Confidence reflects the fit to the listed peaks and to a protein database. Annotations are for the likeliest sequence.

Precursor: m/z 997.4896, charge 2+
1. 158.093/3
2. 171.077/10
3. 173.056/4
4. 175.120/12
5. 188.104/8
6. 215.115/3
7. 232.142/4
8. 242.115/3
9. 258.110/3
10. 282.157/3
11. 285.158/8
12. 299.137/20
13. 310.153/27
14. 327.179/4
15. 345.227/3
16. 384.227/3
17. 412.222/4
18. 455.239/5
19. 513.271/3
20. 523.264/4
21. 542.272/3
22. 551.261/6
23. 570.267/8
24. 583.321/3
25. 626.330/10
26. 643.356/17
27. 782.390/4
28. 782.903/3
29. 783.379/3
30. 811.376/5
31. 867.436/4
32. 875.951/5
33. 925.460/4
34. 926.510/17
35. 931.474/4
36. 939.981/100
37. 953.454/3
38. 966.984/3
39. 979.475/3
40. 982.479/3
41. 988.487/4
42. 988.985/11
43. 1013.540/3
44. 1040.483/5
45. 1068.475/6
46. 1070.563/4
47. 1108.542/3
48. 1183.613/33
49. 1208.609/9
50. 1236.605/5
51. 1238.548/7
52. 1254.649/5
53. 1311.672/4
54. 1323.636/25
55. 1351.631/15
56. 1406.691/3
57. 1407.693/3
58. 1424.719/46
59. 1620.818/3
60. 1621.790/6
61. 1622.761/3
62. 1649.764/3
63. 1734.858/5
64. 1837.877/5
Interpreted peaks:
175.120	y1
232.142	y2
345.227	y3
643.356	y6
926.510	y9
1013.540	y10
1070.563	y11
1183.613	y12
1254.649	y13
1311.672	y14
1424.719	y15
875.951	y18^2
939.981	y20^2
173.056	b2
570.267	b6
811.376	b9
1068.475	b12
1238.548	b14
1351.631	b15
1649.764	b18
158.093	y1-17
215.115	y2-17
626.330	y6-17
1407.693	y15-17
1620.818	y17-17
867.436	y18-17^2
931.474	y20-17^2
542.272	a6
783.379	a9
1040.483	a12
1323.636	a15
988.487	precursor-18^2
988.985	precursor-17^2
171.077	internal P(+15.99)G
242.115	internal GAP(+15.99)
258.110	internal P(+15.99)GS
299.137	internal P(+15.99)GQ
327.179	internal P(+15.99)GR
412.222	internal LP(+15.99)GQ
Top hit: DGAP(+15.99)GRP(+15.99)GAP(+15.99)GSP(+15.99)GLP(+15.99)GQIGR - moderate, 75%; something unlisted - very weak, 25%

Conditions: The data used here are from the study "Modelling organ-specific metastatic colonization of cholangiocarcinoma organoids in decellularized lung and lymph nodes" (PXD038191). The sample derives from Homo sapiens. The proteins were cleaved with trypsin. Spectra were recorded on Orbitrap Fusion Lumos using HCD fragmentation.